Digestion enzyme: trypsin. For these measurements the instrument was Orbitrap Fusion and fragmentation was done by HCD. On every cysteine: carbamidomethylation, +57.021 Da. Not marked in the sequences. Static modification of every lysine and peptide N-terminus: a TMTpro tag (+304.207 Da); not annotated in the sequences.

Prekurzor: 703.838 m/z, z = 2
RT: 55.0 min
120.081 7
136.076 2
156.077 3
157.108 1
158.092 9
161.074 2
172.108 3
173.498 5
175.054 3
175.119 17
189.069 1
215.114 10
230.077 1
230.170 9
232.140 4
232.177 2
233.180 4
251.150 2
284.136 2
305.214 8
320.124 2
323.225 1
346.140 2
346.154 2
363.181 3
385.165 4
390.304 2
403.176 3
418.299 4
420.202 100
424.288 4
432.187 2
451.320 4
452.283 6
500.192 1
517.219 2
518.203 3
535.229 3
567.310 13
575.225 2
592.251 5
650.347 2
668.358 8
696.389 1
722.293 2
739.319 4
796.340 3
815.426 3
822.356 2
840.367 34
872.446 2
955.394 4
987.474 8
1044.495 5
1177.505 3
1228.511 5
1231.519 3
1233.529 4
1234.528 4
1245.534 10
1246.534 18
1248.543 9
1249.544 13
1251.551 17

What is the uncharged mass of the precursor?
The neutral mass is 1405.661 Da, from (m/z − 1.00728) × 2.

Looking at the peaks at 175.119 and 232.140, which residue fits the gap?
Difference 57.021, in line with glycine (G) (residue mass 57.021).

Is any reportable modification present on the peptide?
No, none to report.

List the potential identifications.
1) FDTFGDGMGR (secure)

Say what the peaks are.
175.12 (y(1)); 232.14 (y(2)); 363.18 (y(3)); 420.20 (y(4)); 535.23 (y(5)); 592.25 (y(6)); 739.32 (y(7)); 840.37 (y(8)); 955.39 (y(9)); 452.28 (b(1)); 567.31 (b(2)); 668.36 (b(3)); 815.43 (b(4)); 872.45 (b(5)); 987.47 (b(6)); 1044.50 (b(7)); 157.11 (y(1)-H2O); 158.09 (y(1)-NH3); 215.11 (y(2)-NH3); 346.15 (y(3)-NH3); 403.18 (y(4)-NH3); 517.22 (y(5)-H2O); 518.20 (y(5)-NH3); 575.23 (y(6)-NH3); 722.29 (y(7)-NH3); 822.36 (y(8)-H2O); 650.35 (b(3)-H2O); 424.29 (a(1)); 161.07 (internal GM-CO); 189.07 (internal GM); 230.08 (internal GDG); 320.12 (internal FGD); 120.08 (immonium F); 305.21 (whole tag)

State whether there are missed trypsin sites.
None were missed.

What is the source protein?
Metabotropic glutamate receptor 3 (Grm3, P31422), residues 456 to 465.